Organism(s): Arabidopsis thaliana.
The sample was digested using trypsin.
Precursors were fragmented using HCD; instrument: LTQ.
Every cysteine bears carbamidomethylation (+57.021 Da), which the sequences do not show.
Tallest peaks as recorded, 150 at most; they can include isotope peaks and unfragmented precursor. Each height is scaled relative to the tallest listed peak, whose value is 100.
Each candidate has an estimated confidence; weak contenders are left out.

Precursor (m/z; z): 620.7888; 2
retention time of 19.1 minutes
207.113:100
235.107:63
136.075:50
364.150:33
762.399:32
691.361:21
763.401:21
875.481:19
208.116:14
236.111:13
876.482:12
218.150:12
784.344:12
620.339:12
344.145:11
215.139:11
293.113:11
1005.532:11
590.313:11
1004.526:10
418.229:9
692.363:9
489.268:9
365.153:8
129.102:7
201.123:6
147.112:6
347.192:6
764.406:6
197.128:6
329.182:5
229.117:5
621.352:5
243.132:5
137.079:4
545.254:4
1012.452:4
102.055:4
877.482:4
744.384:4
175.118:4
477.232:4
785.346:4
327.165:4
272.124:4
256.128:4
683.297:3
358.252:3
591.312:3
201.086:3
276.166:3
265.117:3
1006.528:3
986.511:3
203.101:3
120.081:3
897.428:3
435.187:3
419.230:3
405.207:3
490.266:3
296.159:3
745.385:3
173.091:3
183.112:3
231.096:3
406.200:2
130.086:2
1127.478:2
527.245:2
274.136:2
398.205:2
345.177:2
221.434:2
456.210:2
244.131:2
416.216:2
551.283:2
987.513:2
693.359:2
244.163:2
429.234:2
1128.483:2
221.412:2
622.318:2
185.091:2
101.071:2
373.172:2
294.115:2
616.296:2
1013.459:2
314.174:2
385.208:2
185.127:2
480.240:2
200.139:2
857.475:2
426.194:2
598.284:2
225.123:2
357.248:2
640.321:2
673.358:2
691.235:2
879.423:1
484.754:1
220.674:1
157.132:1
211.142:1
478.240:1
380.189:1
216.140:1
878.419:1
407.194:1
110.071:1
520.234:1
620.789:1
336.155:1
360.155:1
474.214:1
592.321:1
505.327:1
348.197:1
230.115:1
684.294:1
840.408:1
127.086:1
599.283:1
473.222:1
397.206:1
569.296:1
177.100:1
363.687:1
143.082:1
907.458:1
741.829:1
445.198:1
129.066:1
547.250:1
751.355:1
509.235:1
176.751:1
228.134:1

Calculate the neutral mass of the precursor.
1239.563 Da, i.e. (m/z − 1.00728) × 2.

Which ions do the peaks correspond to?
immonium E (102.055), immonium Y (136.075), immonium Y isotope (137.079), y1+ (175.118), a2+ (201.123), b2+ (229.117), y2+ (276.166), b3+ (344.145), y3+ (405.207), y4+ (520.234), precursor++ (620.789), y5+ (683.297), y5+ isotope (684.294), y6+ (784.344), y6+ isotope (785.346), y7-H2O+ (879.423), y7+ (897.428), y8+ (1012.452), y8+ isotope (1013.459), y9+ (1127.478), y9+ isotope (1128.483)

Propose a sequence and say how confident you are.
LDDITYDETR 99%
Probable co-eluting peptide: AYEIATTAAEAK/2 at m/z 619.82, with y1+ (147.112), y2+ (218.150), b2+ (235.107), y3+ (347.192), b3+ (364.150), y4+ (418.229), b4+ (477.232), y5+ (489.268), y6+ (590.313), y7+ (691.361), y8+ (762.399), y9+ (875.481), y10+ (1004.526)